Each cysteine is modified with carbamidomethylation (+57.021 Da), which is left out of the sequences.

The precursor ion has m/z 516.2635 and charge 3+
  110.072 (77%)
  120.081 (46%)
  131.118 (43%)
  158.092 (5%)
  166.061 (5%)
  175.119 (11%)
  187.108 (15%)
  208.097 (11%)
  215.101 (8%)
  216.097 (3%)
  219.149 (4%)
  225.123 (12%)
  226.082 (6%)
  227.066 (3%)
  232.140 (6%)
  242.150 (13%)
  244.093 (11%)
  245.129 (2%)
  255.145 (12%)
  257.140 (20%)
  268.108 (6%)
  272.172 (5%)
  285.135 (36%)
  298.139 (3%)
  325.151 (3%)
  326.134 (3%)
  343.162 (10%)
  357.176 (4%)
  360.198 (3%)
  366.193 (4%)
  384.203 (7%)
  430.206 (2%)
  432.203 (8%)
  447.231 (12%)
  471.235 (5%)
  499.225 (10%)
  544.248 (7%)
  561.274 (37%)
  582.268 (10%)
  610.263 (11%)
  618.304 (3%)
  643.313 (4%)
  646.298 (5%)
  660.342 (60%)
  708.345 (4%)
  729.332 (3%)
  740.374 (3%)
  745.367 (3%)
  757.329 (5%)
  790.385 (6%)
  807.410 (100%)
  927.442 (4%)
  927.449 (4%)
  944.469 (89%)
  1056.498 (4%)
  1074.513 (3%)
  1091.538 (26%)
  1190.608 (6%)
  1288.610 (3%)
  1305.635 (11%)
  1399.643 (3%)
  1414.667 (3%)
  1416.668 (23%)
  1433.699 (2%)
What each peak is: y(1) +R 175.119, y(2) +G 232.140, y(3) +Q 360.198, y(4) +S 447.231, y(5) +N 561.274, y(6) +V 660.342, y(7) +F 807.410, y(8) +H 944.469, y(9) +F 1091.538, y(10) +V 1190.608, y(11) +D 1305.635, y(12) +Q 1433.699, b(2) +LQ 242.150, b(3) +D 357.176, b(6) +VFH 740.374, y(1)-NH3 158.092, y(4)-NH3 430.206, y(5)-NH3 544.248, y(6)-NH3 643.313, y(7)-NH3 790.385, y(8)-NH3 927.442, y(9)-NH3 1074.513, y(11)-NH3 1288.610, y(12)-NH3 1416.668, y(12)-H2O++ 708.345, b(2)-NH3 225.123, internal DV-CO 187.108, internal DV 215.101, internal SQ 216.097, internal QD 244.093, internal FH-CO 257.140, internal FH 285.135, internal QDV 343.162, internal VFH 384.203, internal FHF 432.203, immonium H 110.072, immonium F 120.081
Call: LQDVFHFVNSQGR (confident)
Modified residues: none; Formula: C69H103N21O20; Explained intensity: 80%; Cleavages seen: 12 of 12; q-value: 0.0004; Source protein: Leukotriene A-4 hydrolase isoform X1 (LOC118266432, A0A9R0EHW0); Location: 618-630; Organism: Spodoptera frugiperda; Measured neutral mass: 1545.769 Da; Order not shown by the fragments: none

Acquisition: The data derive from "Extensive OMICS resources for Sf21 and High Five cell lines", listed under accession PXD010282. Organisms in this study: Spodoptera frugiperda and Trichoplusia ni. Sample details: strain: Sf21; material: cells; extract: tryptic peptides, high pH reversed-phase prefractionated; method: MaxQuant Andromeda peak list, HCD FTMS. The proteins had been digested by trypsin. Fragment peaks have been charge-reduced to 1+ wherever their charge could be determined.